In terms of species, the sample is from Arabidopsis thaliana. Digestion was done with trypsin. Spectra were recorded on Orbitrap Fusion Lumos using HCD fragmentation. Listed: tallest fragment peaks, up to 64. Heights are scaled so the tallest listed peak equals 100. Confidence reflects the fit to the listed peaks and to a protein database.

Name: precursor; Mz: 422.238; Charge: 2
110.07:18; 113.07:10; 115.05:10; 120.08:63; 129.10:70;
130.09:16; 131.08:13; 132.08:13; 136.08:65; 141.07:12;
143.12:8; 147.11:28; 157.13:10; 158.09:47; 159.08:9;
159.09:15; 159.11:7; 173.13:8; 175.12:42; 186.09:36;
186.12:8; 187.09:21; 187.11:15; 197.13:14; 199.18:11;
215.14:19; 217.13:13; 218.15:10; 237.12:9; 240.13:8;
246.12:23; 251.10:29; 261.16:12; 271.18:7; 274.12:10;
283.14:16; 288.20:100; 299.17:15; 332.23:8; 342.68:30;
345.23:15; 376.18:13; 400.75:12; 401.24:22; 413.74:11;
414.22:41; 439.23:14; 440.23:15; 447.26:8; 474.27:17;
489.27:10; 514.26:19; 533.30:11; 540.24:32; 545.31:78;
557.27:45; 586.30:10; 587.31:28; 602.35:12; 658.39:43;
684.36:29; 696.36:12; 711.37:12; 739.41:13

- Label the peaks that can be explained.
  [(175.12, "y1"), (345.23, "y3"), (474.27, "y4"), (545.31, "y5"), (658.39, "y6"), (186.09, "b2"), (299.17, "b3"), (158.09, "a2"), (271.18, "a3")]

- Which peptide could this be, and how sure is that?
  NAIAELGR [98%]

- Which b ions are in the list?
  b2 and b3.

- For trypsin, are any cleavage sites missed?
  None were missed.